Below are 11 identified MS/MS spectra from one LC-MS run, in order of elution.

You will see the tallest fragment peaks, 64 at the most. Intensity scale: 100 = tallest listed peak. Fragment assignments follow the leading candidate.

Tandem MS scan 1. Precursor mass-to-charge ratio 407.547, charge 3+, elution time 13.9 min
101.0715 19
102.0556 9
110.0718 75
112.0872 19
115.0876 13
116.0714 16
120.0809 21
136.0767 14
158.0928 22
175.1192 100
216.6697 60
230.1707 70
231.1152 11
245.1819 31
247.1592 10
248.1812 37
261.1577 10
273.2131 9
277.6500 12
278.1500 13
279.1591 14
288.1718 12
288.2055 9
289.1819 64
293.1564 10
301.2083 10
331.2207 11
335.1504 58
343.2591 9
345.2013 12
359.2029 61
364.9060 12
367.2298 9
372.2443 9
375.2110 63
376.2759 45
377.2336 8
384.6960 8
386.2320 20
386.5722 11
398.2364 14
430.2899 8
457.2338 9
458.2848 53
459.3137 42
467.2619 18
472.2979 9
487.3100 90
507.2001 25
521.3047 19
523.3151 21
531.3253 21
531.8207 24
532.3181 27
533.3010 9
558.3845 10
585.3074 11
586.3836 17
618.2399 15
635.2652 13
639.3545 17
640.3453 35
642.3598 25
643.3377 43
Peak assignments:
101.0715: immonium Q
112.0872: immonium R-NH3
158.0928: y1-NH3
175.1192: y1
230.1707: tag ion
331.2207: b1
335.1504: y2
430.2899: b2
459.3137: a3
487.3100: b3
507.2001: y4
558.3845: a4
586.3836: b4
618.2399: y5-NH3
635.2652: y5
Best hit: (tmt)-TVGVQGDC(cam)R (0.99)
Modifications: a TMT 6/10/11-plex tag on the N-terminus and carbamidomethylation on C8
Cleavages seen: 7 of 8
Taxon: Rattus norvegicus

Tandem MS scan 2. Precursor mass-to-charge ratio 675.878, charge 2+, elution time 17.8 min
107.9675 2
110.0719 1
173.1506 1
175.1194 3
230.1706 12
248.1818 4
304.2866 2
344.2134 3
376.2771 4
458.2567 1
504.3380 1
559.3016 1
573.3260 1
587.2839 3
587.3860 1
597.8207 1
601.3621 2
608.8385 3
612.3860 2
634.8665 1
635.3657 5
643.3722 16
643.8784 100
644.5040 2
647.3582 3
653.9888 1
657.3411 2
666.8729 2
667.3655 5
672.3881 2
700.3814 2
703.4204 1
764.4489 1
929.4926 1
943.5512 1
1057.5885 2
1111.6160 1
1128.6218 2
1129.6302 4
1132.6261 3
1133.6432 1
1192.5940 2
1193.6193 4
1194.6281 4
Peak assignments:
230.1706: tag ion
344.2134: b1
376.2771: y1
458.2567: b2
504.3380: y2
559.3016: a3
643.8784: prec-CH4SO++
666.8729: prec-H2O++
667.3655: prec-NH3++
672.3881: a4
700.3814: b4
764.4489: y4
Best hit: (tmt)-NNELM(ox)QK(tmt) (0.90)
Modifications: a TMT 6/10/11-plex tag on the N-terminus, oxidation on M5 and a TMT 6/10/11-plex tag on K7
Cleavages seen: 6 of 6

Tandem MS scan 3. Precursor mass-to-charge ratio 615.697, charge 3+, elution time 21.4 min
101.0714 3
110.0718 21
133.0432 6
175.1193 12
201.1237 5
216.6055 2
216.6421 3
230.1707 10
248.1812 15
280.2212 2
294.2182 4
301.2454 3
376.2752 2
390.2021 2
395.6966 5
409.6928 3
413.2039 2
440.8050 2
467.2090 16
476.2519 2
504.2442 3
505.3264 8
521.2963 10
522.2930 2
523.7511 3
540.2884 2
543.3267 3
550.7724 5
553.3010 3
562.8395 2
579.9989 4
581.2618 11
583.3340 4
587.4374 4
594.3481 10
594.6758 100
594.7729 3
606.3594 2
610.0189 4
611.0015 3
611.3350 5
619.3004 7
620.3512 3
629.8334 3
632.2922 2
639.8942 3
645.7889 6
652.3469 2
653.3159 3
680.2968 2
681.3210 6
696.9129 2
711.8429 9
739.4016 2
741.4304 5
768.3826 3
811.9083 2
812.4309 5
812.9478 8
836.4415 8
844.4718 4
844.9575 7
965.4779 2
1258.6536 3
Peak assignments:
101.0714: immonium Q
175.1193: y1
230.1707: tag ion
294.2182: b1++
440.8050: b4++
505.3264: b5++
540.2884: y6
587.4374: b1
610.0189: prec-NH3+++
611.3350: y7
629.8334: y13++
836.4415: y9
965.4779: y10
1258.6536: y13
Best hit: (tmt)-K(tmt)PPVEPQAGPGPGR (0.90)
Modifications: a TMT 6/10/11-plex tag on the N-terminus and a TMT 6/10/11-plex tag on K1
Cleavages seen: 6 of 13
Taxon: Rattus norvegicus

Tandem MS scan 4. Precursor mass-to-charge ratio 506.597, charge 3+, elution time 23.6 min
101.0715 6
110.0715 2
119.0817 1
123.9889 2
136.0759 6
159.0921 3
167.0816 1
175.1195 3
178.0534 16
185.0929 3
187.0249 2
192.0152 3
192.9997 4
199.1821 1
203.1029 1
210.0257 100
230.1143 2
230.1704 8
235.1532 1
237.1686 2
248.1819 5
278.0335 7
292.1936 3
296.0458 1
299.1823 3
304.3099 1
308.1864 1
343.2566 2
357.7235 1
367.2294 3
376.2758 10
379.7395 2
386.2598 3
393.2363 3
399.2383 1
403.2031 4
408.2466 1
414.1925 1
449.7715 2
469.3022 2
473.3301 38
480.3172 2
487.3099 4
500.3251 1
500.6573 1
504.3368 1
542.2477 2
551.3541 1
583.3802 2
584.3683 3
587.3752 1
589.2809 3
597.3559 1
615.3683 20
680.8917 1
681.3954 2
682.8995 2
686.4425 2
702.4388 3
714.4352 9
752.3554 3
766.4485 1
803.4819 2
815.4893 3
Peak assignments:
101.0715: immonium Q
110.0715: immonium H
136.0759: immonium Y
159.0921: immonium W
175.1195: y1
230.1704: tag ion
367.2294: b1
403.2031: y4
480.3172: b2
551.3541: b3
589.2809: y5
752.3554: y6
766.4485: b5
Best hit: (tmt)-HLASQYWGGNR (0.90)
Modifications: a TMT 6/10/11-plex tag on the N-terminus
Cleavages seen: 7 of 10

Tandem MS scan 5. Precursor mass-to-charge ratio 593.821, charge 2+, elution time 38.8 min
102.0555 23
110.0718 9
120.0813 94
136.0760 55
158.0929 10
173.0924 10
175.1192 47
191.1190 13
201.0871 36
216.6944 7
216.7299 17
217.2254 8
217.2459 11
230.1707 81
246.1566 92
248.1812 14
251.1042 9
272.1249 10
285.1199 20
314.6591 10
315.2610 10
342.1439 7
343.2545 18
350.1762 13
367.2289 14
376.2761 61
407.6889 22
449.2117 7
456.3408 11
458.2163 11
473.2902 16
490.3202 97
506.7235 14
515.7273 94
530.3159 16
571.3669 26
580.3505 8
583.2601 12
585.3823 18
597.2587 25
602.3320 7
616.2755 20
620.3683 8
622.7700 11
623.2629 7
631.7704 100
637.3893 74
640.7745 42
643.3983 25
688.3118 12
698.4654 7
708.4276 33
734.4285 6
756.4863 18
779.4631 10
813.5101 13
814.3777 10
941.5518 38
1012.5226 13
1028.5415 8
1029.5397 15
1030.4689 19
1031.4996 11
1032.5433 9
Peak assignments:
136.0760: immonium Y
158.0929: y1-NH3
175.1192: y1
230.1707: tag ion
315.2610: a1
343.2545: b1
456.3408: b2
571.3669: b3
616.2755: y4
734.4285: b4
1012.5226: b6
Best hit: (tmt)-LLDYYDR (0.90)
Modifications: a TMT 6/10/11-plex tag on the N-terminus
Cleavages seen: 5 of 6
Taxon: Rattus norvegicus
Looks chimeric with: (tmt)-HM(ox)NADTDYSIAEAAFNK(tmt)/4 at m/z 593.80, with y1 376.2761, y2 490.3202, y3 637.3893, y4 708.4276, y5 779.4631, b5 814.3777

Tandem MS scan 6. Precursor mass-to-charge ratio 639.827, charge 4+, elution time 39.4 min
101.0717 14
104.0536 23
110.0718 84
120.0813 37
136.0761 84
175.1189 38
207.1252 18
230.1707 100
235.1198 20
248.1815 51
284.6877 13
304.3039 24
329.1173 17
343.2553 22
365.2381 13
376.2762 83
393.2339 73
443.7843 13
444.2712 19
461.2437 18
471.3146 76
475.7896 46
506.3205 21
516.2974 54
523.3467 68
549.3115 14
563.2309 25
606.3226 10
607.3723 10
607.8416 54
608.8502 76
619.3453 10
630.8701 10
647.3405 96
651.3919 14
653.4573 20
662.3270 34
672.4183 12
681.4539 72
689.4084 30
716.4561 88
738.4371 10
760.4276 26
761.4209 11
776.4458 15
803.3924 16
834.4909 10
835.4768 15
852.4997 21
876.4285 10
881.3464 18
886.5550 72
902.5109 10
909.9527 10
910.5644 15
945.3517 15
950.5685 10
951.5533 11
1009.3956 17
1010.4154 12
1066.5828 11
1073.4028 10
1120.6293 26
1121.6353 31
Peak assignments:
101.0717: immonium Q
104.0536: immonium M
110.0718: immonium H
120.0813: immonium F
136.0761: immonium Y
230.1707: tag ion
376.2762: y1
506.3205: y2-NH3
516.2974: b3
523.3467: y2
607.3723: y3-NH3
619.3453: a4
647.3405: b4
738.4371: y4
760.4276: b5
951.5533: y6
1066.5828: y7
Best hit: (tmt)-ASQMIVSYDEHDVNNTFK(tmt) (0.90)
Modifications: a TMT 6/10/11-plex tag on the N-terminus and a TMT 6/10/11-plex tag on K18
Cleavages seen: 8 of 17
Taxon: Rattus norvegicus

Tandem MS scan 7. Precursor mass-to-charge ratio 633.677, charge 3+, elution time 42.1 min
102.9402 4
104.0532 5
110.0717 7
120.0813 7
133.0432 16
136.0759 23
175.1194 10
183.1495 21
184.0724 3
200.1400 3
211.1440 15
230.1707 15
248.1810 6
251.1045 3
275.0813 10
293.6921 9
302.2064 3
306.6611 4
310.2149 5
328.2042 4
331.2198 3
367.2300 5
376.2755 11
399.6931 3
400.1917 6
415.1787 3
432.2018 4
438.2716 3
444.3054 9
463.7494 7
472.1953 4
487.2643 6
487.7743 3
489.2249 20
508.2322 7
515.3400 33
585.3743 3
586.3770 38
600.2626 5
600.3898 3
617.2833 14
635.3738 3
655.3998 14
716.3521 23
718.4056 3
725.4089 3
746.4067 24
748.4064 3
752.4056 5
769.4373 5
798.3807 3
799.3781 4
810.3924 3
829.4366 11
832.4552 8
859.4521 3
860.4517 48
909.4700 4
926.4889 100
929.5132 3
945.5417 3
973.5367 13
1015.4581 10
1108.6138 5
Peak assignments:
133.0432: immonium C(cam)
175.1194: y1
183.1495: internal LP-CO
211.1440: internal LP
230.1707: tag ion
275.0813: internal C(cam)N
310.2149: internal PIV
331.2198: b1
415.1787: y3-NH3
432.2018: y3
438.2716: internal NLPI
444.3054: b2
463.7494: y8++
472.1953: y4-NH3
489.2249: y4
515.3400: b3
586.3770: b4
600.2626: y5-NH3
617.2833: y5
716.3521: y6
746.4067: b5
829.4366: y7
832.4552: a6
860.4517: b6
909.4700: y8-NH3
926.4889: y8
945.5417: a7
973.5367: b7
Best hit: (tmt)-TIAAC(cam)NLPIVQGPC(cam)R (0.99)
Modifications: a TMT 6/10/11-plex tag on the N-terminus, carbamidomethylation on C5 and carbamidomethylation on C14
Cleavages seen: 13 of 14
Taxon: Rattus norvegicus

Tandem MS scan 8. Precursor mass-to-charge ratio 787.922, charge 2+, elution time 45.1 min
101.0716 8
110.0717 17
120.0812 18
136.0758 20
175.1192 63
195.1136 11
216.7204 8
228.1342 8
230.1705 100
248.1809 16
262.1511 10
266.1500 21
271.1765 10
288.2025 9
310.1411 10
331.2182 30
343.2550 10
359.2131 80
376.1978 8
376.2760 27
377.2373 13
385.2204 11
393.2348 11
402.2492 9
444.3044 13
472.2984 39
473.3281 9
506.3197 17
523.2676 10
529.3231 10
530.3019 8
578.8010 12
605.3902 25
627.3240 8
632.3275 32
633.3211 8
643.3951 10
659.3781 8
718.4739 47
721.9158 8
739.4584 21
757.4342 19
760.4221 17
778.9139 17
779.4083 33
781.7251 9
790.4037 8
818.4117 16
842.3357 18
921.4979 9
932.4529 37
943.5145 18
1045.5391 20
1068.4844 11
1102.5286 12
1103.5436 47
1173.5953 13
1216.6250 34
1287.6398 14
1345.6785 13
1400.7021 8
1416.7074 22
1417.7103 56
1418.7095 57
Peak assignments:
101.0716: immonium Q
175.1192: y1
228.1342: internal NL
230.1705: tag ion
271.1765: y2-NH3
288.2025: y2
331.2182: a1
359.2131: b1
385.2204: y3-NH3
402.2492: y3
444.3044: a2
472.2984: b2
530.3019: y4
632.3275: b3
643.3951: y5
757.4342: y6
778.9139: prec-H2O++
779.4083: prec-NH3++
818.4117: b4
932.4529: b5
943.5145: y7
1045.5391: b6
1103.5436: y8
1173.5953: b7
1216.6250: y9
1287.6398: b8
Best hit: (tmt)-EIC(cam)WNLQNIR (0.99)
Modifications: a TMT 6/10/11-plex tag on the N-terminus and carbamidomethylation on C3
Cleavages seen: 9 of 9

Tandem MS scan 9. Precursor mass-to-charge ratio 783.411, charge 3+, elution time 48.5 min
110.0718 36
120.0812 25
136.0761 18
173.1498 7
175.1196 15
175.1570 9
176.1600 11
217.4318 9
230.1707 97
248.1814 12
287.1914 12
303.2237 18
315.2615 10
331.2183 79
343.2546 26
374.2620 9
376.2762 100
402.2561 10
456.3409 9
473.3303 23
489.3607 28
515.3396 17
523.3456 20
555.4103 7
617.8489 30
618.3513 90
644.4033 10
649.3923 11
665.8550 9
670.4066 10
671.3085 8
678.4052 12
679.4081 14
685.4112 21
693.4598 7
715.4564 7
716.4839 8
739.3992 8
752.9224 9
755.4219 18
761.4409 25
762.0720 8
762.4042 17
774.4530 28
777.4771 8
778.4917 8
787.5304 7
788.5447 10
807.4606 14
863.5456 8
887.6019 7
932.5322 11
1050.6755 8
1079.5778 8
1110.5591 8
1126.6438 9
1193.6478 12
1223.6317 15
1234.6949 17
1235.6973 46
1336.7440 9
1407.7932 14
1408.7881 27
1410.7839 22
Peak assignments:
110.0718: immonium H
120.0812: immonium F
136.0761: immonium Y
230.1707: tag ion
331.2183: a1
376.2762: y1
665.8550: b9++
739.3992: b10++
807.4606: y5-CH4SO
932.5322: b6
1193.6478: b8
Best hit: (tmt)-EVVFLDFNHFYGM(ox)QK(tmt) (0.90)
Modifications: a TMT 6/10/11-plex tag on the N-terminus, oxidation on M13 and a TMT 6/10/11-plex tag on K15
Cleavages seen: 5 of 14
Taxon: Rattus norvegicus

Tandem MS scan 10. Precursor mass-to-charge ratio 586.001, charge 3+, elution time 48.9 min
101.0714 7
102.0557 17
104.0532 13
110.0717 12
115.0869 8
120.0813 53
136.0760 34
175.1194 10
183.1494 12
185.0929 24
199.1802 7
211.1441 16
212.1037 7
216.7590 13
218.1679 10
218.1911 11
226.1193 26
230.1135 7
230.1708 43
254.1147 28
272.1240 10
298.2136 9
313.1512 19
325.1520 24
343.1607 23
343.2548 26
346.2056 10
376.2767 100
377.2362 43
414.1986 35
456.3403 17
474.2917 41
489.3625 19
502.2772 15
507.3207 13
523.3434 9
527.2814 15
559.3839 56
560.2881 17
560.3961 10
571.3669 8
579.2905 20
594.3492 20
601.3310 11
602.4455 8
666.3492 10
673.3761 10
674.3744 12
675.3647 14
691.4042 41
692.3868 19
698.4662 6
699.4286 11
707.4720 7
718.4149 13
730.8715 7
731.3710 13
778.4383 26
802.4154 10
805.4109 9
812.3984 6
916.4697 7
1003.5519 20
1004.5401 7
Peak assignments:
101.0714: immonium Q
104.0532: immonium M
185.0929: b2
212.1037: internal ASA-H2O
230.1135: internal ASA
230.1708: tag ion
254.1147: b3-H2O
272.1240: b3
298.2136: internal ALI
313.1512: internal PQS
325.1520: b4-H2O
343.1607: b4
346.2056: y4++
376.2767: y1
414.1986: b5
502.2772: y7++
507.3207: y2
527.2814: b6
594.3492: y3
674.3744: y4-NH3
691.4042: y4
778.4383: y5
1003.5519: y7
Best hit: (ac)-AASAALILPQSPSMK(tmt) (0.99)
Modifications: acetylation on the N-terminus and a TMT 6/10/11-plex tag on K15
Cleavages seen: 11 of 14
Taxon: Rattus norvegicus

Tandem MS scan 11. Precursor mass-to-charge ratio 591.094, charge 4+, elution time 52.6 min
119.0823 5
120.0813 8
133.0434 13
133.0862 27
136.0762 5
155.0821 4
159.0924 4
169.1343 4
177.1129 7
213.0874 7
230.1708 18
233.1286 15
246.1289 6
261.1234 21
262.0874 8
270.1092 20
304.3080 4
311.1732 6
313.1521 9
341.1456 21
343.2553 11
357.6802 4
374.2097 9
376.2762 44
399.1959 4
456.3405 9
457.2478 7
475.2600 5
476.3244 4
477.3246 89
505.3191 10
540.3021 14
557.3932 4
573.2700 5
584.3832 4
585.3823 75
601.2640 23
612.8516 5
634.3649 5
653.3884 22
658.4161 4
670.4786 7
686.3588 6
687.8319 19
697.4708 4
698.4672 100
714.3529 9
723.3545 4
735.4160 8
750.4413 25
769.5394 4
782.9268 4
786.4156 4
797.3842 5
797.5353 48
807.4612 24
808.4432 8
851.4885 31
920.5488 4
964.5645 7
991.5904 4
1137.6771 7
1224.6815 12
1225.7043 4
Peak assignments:
133.0434: immonium C(cam)
136.0762: immonium Y
213.0874: internal PD
230.1708: tag ion
233.1286: internal PY-CO
261.1234: internal PY
262.0874: internal TC(cam)
270.1092: internal PDG
341.1456: internal PDGA
343.2553: b1
374.2097: internal PYI
376.2762: y1
456.3405: b2
475.2600: internal PYIT
477.3246: y2
557.3932: a3
585.3823: b3
601.2640: internal PDGAPY
612.8516: y8++
698.4672: b4
750.4413: y4
769.5394: a5
797.5353: b5
851.4885: y5
964.5645: y6
1137.6771: b9
1224.6815: y8
Best hit: (tmt)-IIELVPDGAPYITC(cam)ITK(tmt) (0.99)
Modifications: a TMT 6/10/11-plex tag on the N-terminus, carbamidomethylation on C14 and a TMT 6/10/11-plex tag on K17
Cleavages seen: 11 of 16

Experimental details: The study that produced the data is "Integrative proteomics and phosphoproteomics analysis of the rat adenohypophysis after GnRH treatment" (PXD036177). Origin (species): Rattus norvegicus. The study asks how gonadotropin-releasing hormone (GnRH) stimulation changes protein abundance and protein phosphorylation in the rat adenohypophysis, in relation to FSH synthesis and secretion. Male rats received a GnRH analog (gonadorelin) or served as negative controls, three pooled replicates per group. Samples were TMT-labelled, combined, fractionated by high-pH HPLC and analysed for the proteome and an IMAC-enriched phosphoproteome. Experimental condition: material: adenohypophysis; multiplexed conditions: negative control and GnRH (gonadorelin) treated. Digested with trypsin. Acquisition: HCD on Q Exactive HF.